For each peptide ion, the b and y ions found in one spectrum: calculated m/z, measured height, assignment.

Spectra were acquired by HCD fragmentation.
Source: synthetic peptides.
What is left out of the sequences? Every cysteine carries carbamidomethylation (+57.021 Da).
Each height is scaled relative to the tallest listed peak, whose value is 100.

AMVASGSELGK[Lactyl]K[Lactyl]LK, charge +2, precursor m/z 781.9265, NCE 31
<147.113, 19> = y1+, <203.085, 100> = b2+, <260.197, 10> = y2+, <302.153, 50> = b3+,
<373.190, 13> = b4+, <460.222, 4> = b5+, <460.313, 22> = y3+, <480.292, 1> = y7++,
<517.244, 3> = b6+, <523.808, 1> = y8++, <552.274, 1> = b11++, <595.835, 2> = y10++,
<631.354, 1> = y11++, <652.332, 1> = b12++, <660.429, 8> = y4+, <680.888, 1> = y12++,
<717.451, 42> = y5+, <733.319, 2> = b8+, <746.408, 5> = y13++, <830.535, 26> = y6+,
<846.403, 2> = b9+, <903.424, 1> = b10+, <959.577, 10> = y7+, <1046.609, 17> = y8+,
<1103.540, 1> = b11+, <1103.631, 33> = y9+, <1190.663, 56> = y10+, <1261.700, 39> = y11+,
<1303.656, 1> = b12+, <1360.768, 8> = y12+, <1491.809, 1> = y13+

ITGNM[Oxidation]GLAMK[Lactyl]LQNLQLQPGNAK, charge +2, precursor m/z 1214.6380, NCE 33
<147.113, 2> = y1+, <215.139, 3> = b2+, <332.193, 4> = y3+, <389.214, 9> = y4+,
<486.267, 100> = y5+, <614.326, 7> = y6+, <727.410, 9> = y7+, <855.468, 7> = y8+,
<968.552, 4> = y9+, <1082.595, 7> = y10+, <1210.654, 5> = y11+, <1323.738, 8> = y12+

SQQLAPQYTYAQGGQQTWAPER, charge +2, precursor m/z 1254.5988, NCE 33
<175.119, 27> = y1+, <216.098, 66> = b2+, <304.162, 6> = y2+, <344.156, 100> = b3+,
<401.214, 86> = y3+, <457.241, 42> = b4+, <472.251, 53> = y4+, <528.278, 29> = b5+,
<658.331, 23> = y5+, <759.378, 20> = y6+, <887.437, 16> = y7+, <916.452, 4> = b8+,
<990.964, 5> = y17++, <1015.496, 8> = y8+, <1026.482, 3> = y18++, <1072.517, 14> = y9+,
<1129.538, 70> = y10+, <1251.600, 4> = b11+, <1257.597, 40> = y11+, <1328.634, 59> = y12+,
<1491.698, 49> = y13+, <1493.702, 5> = b14+, <1592.745, 43> = y14+, <1755.808, 25> = y15+,
<1883.867, 5> = y16+, <1980.920, 96> = y17+

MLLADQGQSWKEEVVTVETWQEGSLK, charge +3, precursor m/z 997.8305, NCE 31
<147.113, 5> = y1+, <245.132, 100> = b2+, <260.197, 4> = y2+, <347.229, 4> = y3+,
<358.216, 74> = b3+, <404.250, 24> = y4+, <429.253, 6> = b4+, <533.293, 10> = y5+,
<544.280, 4> = b5+, <661.352, 27> = y6+, <672.339, 13> = b6+, <688.856, 6> = y12++,
<729.360, 14> = b7+, <758.859, 12> = b13++, <808.393, 20> = b14++, <847.431, 21> = y7+,
<857.419, 4> = b8+, <908.451, 2> = b16++, <931.481, 5> = y16++, <944.451, 8> = b9+,
<948.479, 46> = y8+, <1068.036, 13> = y18++, <1077.521, 42> = y9+, <1130.530, 3> = b10+,
<1176.589, 43> = y10+, <1258.625, 8> = b11+, <1277.637, 42> = y11+, <1282.119, 10> = y22++,
<1317.638, 7> = y23++, <1374.180, 7> = y24++, <1376.706, 37> = y12+, <1475.774, 6> = y13+,
<1516.710, 5> = b13+, <1733.859, 3> = y15+

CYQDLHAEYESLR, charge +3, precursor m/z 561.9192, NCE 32
<175.119, 100> = y1+, <288.203, 24> = y2+, <324.101, 26> = b2+, <375.235, 23> = y3+,
<409.169, 20> = b6++, <434.214, 9> = y7++, <444.687, 6> = b7++, <502.743, 38> = y8++,
<504.278, 28> = y4+, <509.208, 5> = b8++, <559.285, 34> = y9++, <567.187, 11> = b4+,
<616.799, 17> = y10++, <667.341, 69> = y5+, <680.828, 74> = y11++, <762.360, 32> = y12++,
<796.384, 38> = y6+, <817.330, 1> = b6+, <867.421, 94> = y7+, <888.367, 3> = b7+,
<1004.480, 31> = y8+, <1017.409, 1> = b8+, <1117.564, 7> = y9+, <1232.591, 2> = y10+

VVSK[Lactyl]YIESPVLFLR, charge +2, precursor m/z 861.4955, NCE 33
<175.119, 20> = y1+, <199.144, 22> = b2+, <286.176, 3> = b3+, <288.203, 9> = y2+,
<435.271, 13> = y3+, <486.292, 6> = b4+, <548.355, 7> = y4+, <647.424, 2> = y5+,
<649.356, 5> = b5+, <744.477, 34> = y6+, <831.509, 55> = y7+, <960.551, 82> = y8+,
<1073.635, 91> = y9+, <1236.699, 100> = y10+, <1436.815, 7> = y11+, <1523.847, 23> = y12+

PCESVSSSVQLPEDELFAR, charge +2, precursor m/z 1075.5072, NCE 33
<175.119, 81> = y1+, <258.091, 62> = b2+, <387.133, 54> = b3+, <474.165, 39> = b4+,
<635.351, 35> = y5+, <976.473, 100> = y8+, <1089.557, 32> = y9+, <1217.616, 27> = y10+,
<1403.717, 19> = y12+, <1577.781, 28> = y14+

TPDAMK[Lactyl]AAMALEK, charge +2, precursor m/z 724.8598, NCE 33
<147.113, 38> = y1+, <199.108, 29> = b2+, <276.155, 39> = y2+, <314.135, 54> = b3+,
<385.172, 55> = b4+, <389.239, 25> = y3+, <394.186, 2> = b7++, <429.705, 8> = b8++,
<460.277, 35> = y4+, <467.257, 7> = y8++, <495.225, 3> = b9++, <516.212, 15> = b5+,
<530.744, 4> = b10++, <532.778, 7> = y9++, <568.296, 3> = y10++, <587.286, 7> = b11++,
<591.317, 30> = y5+, <662.354, 53> = y6+, <674.336, 56> = y12++, <716.328, 13> = b6+,
<733.391, 100> = y7+, <787.365, 9> = b7+, <858.403, 24> = b8+, <933.507, 92> = y8+,
<989.443, 8> = b9+, <1060.480, 7> = b10+, <1064.548, 61> = y9+, <1135.585, 46> = y10+,
<1250.612, 62> = y11+, <1347.665, 6> = y12+

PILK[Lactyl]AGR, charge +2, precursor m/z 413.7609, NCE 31
<175.119, 19> = y1+, <211.144, 60> = b2+, <232.140, 3> = y2+, <252.150, 1> = y4++,
<303.178, 14> = y3+, <308.692, 3> = y5++, <324.228, 5> = b3+, <365.235, 2> = y6++,
<503.294, 26> = y4+, <524.344, 2> = b4+, <595.381, 1> = b5+, <616.378, 100> = y5+,
<729.462, 24> = y6+

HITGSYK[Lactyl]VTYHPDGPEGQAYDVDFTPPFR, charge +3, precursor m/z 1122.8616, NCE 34
<175.119, 49> = y1+, <251.150, 100> = b2+, <496.251, 11> = b5+, <516.293, 69> = y4+,
<617.341, 12> = y5+, <764.409, 61> = y6+, <859.431, 10> = b7+, <958.499, 11> = b8+,
<978.504, 46> = y8+, <1020.477, 8> = b18++, <1059.547, 10> = b9+, <1093.531, 16> = y9+,
<1256.595, 17> = y10+, <1327.632, 30> = y11+, <1456.722, 7> = b12+, <1512.712, 15> = y13+,
<1795.829, 35> = y16+